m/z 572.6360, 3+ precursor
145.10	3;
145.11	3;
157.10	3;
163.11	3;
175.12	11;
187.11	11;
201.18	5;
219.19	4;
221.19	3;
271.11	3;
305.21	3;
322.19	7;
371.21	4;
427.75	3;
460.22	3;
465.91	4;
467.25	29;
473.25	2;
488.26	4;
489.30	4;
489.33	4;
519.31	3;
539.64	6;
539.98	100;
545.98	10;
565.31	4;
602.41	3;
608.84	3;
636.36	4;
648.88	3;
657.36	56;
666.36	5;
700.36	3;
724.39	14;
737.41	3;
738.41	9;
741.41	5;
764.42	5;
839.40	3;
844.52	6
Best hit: (itraq8)-PSFQIPRPS(ph)FR
Confidence: high, 99%
Error: -0.1 ppm | Explained intensity: 45% | Bond coverage: 6 of 10 | Residues whose order the peaks leave open: P1-S2, P6-S9
Fragment matches: {"y1": 175.12, "tag ion": 305.21, "y2": 322.19, "y6-H3PO4²⁺": 371.21, "y7-H3PO4²⁺": 427.75, "y4-H3PO4": 488.26, "b2": 489.30, "precursor-H3PO4³⁺": 539.98, "y9-H3PO4²⁺": 565.31, "y10-H3PO4²⁺": 608.84, "b3": 636.36, "b9-H3PO4²⁺": 648.88, "y6-H3PO4": 741.41, "b4": 764.42, "y6": 839.40}

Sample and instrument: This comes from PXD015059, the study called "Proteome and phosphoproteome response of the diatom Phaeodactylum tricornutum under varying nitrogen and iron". The biological source of the sample is Phaeodactylum tricornutum. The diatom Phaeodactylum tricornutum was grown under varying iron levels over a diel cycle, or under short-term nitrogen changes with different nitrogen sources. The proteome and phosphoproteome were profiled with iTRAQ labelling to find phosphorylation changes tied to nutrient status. Recorded for this sample: material: cells; fraction: fraction 2. Recorded on LTQ Orbitrap Velos.